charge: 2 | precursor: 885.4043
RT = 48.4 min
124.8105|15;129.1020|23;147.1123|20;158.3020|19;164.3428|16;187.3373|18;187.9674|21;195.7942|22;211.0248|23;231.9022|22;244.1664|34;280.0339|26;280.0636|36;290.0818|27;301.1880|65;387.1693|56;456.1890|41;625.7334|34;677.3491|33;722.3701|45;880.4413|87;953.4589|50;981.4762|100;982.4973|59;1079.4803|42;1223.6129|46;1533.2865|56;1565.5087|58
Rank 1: [Gln->pyro-Glu]-QQFC[Carbamidomethyl]ELTGTSNTTATK
Match confidence: good, 90%
Other candidates: nothing close
PTMs: cyclisation to pyroglutamate on the N-terminus and carbamidomethylation on C4 | Explained intensity: 40% | Bonds covered: 6 of 15 | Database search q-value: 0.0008 | Source protein: Defective in cullin neddylation protein 1 (DCN1, Q5ADL9) | Residues: 9-24 | Organism: Candida albicans | Observed mass: 1768.794 Da | Order taken from the database: Q1-F3, E5-L6, G8-T9, S10-T15
Peak assignments:
147.1123  y1
722.3701  y7
880.4413  y9
981.4762  y10
1223.6129  y12
387.1693  b3
129.1020  y1-H2O
301.1880  y3-H2O

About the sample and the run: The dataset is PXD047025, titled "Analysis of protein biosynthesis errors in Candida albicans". The sample was obtained from Candida albicans. Sample conditions: strain: T0; genotype: wild type; material: cells; medium: YPD; time: exponential phase (OD 1.0-1.5). Proteins were cut into peptides with trypsin. Spectra from Q Exactive.